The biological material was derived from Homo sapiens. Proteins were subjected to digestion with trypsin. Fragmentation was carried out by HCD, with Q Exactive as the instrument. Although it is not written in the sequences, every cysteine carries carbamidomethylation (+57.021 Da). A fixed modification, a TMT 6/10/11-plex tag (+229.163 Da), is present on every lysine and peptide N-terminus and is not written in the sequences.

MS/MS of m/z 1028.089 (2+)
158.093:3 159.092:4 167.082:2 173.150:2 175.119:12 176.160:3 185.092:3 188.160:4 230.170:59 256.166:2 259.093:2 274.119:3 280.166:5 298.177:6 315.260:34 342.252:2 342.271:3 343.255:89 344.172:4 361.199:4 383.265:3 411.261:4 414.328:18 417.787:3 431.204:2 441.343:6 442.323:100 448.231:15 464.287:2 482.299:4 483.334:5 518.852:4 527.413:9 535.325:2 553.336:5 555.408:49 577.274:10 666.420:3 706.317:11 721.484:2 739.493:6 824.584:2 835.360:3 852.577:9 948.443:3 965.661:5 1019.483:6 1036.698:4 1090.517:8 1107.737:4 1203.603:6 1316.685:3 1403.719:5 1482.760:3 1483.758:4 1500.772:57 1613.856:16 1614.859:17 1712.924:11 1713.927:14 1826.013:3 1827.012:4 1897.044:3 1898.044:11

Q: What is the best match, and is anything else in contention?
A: {"LVLPSLLAALEEESWR": "99%"}

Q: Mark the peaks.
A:
b2	442.32
b1	343.26
whole tag	230.17
y13	1500.77
b3	555.41
a1	315.26
a2	414.33
y14 13C	1614.86
y14	1613.86
y3	448.23
y15 13C	1713.93
y1	175.12
y5	706.32
y15	1712.92
y4	577.27
a3	527.41
b6	852.58
y9	1090.52
b5	739.49
y10	1203.60
internal-LPS	298.18
y8	1019.48
b7	965.66
y12	1403.72
internal-LPS-H2O	280.17
internal-PSLLAA	553.34
internal-LPSL	411.26
y13-NH3	1483.76
b8	1036.70
imm. W	159.09
y2-NH3	344.17
b9	1107.74
y2	361.20
internal-PSLLA	482.30
y13-H2O	1482.76
y11	1316.69
internal-PS	185.09
internal-SW	274.12
y7	948.44
y6	835.36
y1-NH3	158.09
a6	824.58
b5-H2O	721.48
internal-EE	259.09
y3-NH3	431.20
internal-LAA	256.17
internal-PS-H2O	167.08

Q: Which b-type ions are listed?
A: b1, b2, b3, b5, b6, b7, b8 and b9.

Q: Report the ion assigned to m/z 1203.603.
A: The peak at m/z 1203.603 is the ion y10, which here means the last 10 residues (LAALEEESWR), charge 1+.

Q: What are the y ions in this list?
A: y1, y2, y3, y4, y5, y6, y7, y8, y9, y10, y11, y12, y13, y14 and y15.